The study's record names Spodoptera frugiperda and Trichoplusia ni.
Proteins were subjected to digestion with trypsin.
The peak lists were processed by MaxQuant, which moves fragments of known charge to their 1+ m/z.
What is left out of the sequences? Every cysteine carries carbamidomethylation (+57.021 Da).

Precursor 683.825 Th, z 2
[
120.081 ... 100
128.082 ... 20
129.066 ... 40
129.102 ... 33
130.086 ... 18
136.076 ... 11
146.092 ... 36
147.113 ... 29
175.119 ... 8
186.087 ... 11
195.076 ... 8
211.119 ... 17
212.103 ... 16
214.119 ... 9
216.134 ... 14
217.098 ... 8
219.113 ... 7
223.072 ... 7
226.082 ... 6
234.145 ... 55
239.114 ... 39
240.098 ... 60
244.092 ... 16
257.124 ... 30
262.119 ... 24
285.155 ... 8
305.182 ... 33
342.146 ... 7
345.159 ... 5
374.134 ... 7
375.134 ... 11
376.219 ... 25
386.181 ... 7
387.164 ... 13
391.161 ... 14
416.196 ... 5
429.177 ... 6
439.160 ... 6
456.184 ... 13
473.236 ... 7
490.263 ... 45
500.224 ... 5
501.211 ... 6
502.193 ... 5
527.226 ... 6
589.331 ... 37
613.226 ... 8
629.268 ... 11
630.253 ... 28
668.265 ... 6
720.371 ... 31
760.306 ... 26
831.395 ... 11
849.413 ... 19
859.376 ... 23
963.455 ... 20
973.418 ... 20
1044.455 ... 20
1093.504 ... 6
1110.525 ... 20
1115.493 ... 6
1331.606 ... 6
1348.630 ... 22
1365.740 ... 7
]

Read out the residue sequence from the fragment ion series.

The precursor ion at m/z 683.825 carries charge 2+, so its neutral mass is 1365.635 Da.

With water plus a proton (19.018) as the starting point, the y ladder from the C-terminus reads:
y1 147.113: +128.095 = K
y2 234.145: +87.032 = S
y3 305.182: +71.037 = A
y4 376.219: +71.037 = A
y5 490.263: +114.044 = N
y6 589.331: +99.068 = V
y7 720.371: +131.040 = M
y8 849.413: +129.042 = E
y9 963.455: +114.042 = N
y10 1110.525: +147.070 = F
Whole peptide (MH+) minus the last y ion: 256.12 = tentatively Q + Q

These singly charged ions give only part of the sequence: (256.12 Da)FNEMVNAASK.

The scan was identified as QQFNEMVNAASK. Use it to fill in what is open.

256.12 Da is QQ, whose residues add up to 256.117.
Whole peptide: calculated 1365.635 Da, measured 1365.635.

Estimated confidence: 99%
Explained peaks: 120.08 imm. F, 129.10 y1-H2O, 130.09 y1-NH3, 147.11 y1, 186.09 int(NA), 214.12 int(VN), 216.13 y2-H2O, 226.08 int(NE-H2O), 234.15 y2, 239.11 b2-H2O, 240.10 b2-NH3, 244.09 int(NE), 257.12 b2, 262.12 int(FN), 285.16 int(VNA), 305.18 y3, 345.16 int(MVN), 375.13 int(NEM), 376.22 y4, 386.18 b3-H2O, 387.16 b3-NH3, 391.16 int(FNE), 416.20 int(MVNA), 473.24 y5-NH3, 490.26 y5, 500.22 b4-H2O, 501.21 b4-NH3, 589.33 y6, 629.27 b5-H2O, 630.25 b5-NH3, 720.37 y7, 760.31 b6-H2O, 831.40 y8-H2O, 849.41 y8, 859.38 b7-H2O, 963.46 y9, 973.42 b8-H2O, 1044.46 b9-H2O, 1093.50 y10-NH3, 1110.53 y10, 1115.49 b10-H2O